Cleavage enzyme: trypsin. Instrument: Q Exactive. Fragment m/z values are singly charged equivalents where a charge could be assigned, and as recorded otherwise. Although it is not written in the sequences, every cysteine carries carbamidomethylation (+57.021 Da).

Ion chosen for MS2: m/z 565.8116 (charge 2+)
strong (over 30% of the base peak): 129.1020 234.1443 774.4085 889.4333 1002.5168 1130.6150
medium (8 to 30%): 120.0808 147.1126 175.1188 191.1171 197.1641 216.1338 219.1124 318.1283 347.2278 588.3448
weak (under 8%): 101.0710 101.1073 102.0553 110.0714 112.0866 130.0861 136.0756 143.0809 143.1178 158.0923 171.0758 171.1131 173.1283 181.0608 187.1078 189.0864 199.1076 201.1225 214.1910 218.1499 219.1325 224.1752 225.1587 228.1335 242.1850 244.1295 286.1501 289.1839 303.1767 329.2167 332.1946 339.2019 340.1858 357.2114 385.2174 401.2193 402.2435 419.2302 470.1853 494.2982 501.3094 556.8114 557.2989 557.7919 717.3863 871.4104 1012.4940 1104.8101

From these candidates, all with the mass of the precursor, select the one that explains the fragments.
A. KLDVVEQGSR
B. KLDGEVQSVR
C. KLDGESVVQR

C
In terms of matched b and y ions, the counts are 6 for A, 8 for B and 11 for C.

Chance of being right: 99%
Peak labels:
101.0710: immonium Q
101.1073: a1
102.0553: immonium E
112.0866: immonium R-NH3
158.0923: y1-NH3
175.1188: y1
214.1910: a2
224.1752: b2-H2O
225.1587: b2-NH3
242.1850: b2
286.1501: y2-NH3
303.1767: y2
329.2167: a3
339.2019: b3-H2O
340.1858: b3-NH3
357.2114: b3
385.2174: y3-NH3
402.2435: y3
501.3094: y4
557.2989: parent-NH3^2+
588.3448: y5
717.3863: y6
774.4085: y7
889.4333: y8
1002.5168: y9
1130.6150: parent